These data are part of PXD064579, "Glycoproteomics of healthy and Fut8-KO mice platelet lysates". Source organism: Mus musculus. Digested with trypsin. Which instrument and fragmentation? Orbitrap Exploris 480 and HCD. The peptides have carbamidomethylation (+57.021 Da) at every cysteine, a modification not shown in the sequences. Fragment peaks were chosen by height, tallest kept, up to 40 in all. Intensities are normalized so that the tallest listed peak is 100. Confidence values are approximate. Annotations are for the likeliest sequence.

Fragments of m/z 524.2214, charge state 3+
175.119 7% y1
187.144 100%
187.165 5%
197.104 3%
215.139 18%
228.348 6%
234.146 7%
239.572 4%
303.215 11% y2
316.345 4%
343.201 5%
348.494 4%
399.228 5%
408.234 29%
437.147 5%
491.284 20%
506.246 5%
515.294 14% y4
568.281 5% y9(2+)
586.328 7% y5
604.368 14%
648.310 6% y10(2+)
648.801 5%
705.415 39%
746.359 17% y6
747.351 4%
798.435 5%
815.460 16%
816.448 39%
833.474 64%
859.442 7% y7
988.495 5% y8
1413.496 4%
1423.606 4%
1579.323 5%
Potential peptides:
  DCCFEICAPDKR | 0.99
PTMs: only the fixed ones
Calculated mass: 1569.6374 Da
From protein: Src kinase-associated phosphoprotein 2 (Skap2, Q3UND0)
Protein positions: 184-195
Species: Mus musculus
Precursor neutral mass: 1569.642 Da
Looks chimeric with: TIQTLGSLSK, 2+, precursor 524.31. Ions: 215.139 b2, 234.146 y2, 491.284 y5, 604.368 y6, 705.415 y7, 833.474 y8